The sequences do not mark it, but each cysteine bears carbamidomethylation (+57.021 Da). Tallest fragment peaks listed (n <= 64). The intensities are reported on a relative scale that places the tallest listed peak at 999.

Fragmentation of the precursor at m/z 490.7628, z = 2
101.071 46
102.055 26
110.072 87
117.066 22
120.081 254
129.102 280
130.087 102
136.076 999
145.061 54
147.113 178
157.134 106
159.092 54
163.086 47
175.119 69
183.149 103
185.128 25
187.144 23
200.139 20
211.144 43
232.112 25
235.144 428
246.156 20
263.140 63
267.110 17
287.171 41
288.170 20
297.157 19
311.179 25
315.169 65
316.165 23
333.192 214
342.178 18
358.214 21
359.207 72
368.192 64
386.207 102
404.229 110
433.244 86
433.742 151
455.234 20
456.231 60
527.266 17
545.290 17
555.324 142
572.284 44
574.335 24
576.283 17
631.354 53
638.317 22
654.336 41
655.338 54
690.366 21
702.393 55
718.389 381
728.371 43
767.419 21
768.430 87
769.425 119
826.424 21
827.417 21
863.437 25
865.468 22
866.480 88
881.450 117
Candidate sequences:
  VYSGGLAWK: 0.99
Precursor mass error: -1.7 ppm
Explained intensity: 59%
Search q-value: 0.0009
Observed mass: 979.511 Da
Order not shown by the fragments: G5-L6
Explained peaks: y1 147.113, y2 333.192, y3 404.229, y5 574.335, y6 631.354, y7 718.389, y8 881.450, b2 263.140, y1-18 129.102, y1-17 130.087, y2-17 316.165, y8-18 863.437, a2 235.144, SG-28 internal 117.066, SG internal 145.061, LA-28 internal 157.134, LA internal 185.128, SGGL internal 315.169, Y immonium 136.076, W immonium 159.092

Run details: Digestion of the proteins employed trypsin. Run on Q Exactive.